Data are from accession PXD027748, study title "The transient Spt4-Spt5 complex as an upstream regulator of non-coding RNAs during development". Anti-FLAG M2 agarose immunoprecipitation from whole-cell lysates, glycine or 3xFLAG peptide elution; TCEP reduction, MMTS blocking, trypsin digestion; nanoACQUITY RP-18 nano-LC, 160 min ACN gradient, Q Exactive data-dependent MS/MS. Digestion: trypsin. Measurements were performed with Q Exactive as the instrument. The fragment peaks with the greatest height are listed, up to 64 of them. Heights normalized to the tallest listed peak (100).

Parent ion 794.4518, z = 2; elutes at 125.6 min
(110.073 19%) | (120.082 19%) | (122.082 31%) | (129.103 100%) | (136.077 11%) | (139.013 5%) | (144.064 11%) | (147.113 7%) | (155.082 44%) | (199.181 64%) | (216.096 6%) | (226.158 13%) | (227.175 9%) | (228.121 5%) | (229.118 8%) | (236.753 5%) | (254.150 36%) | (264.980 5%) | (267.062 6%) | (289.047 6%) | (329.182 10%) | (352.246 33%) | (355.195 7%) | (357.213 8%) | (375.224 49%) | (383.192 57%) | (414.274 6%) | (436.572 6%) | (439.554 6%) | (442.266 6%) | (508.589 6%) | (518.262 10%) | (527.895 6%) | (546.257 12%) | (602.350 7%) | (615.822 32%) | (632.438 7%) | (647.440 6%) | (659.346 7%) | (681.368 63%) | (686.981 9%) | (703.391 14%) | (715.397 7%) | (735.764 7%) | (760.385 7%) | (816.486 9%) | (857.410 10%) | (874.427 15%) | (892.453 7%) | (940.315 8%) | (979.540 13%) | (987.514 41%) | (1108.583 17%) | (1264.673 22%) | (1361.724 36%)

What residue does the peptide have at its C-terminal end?
Leucine or isoleucine, L/I.

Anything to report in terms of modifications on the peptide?
No, nothing to report.

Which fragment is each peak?
| m/z | ion |
|---|---|
| 375.224 | y3 |
| 602.350 | y5 |
| 703.391 | y6 |
| 816.486 | y7 |
| 979.540 | y8 |
| 1108.583 | y9 |
| 1264.673 | y11 |
| 1361.724 | y12 |
| 681.368 | y12²⁺ |
| 227.175 | b2 |
| 229.118 | y2-H2O |
| 357.213 | y3-H2O |
| 199.181 | a2 |
| 254.150 | internal PGV |
| 329.182 | internal LTN |
| 383.192 | internal PGVE |
| 442.266 | internal LTNI |
| 546.257 | internal PGVEY |
| 136.077 | imm Y |

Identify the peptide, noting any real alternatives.
ILPGVEYLTNIKDL
Probability correct: 99%

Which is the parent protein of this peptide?
Phosphoglycerate kinase (GSPATT00026388001, A0EFH4), residues 343 to 356; the same sequence is also encoded elsewhere (other genes: 5).

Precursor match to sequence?
m/z calculated: 794.4533. Resulting error: -1.8 ppm.

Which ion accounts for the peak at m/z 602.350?
Assignment for m/z 602.350: y5, i.e. the last 5 residues (NIKDL), charge 1+.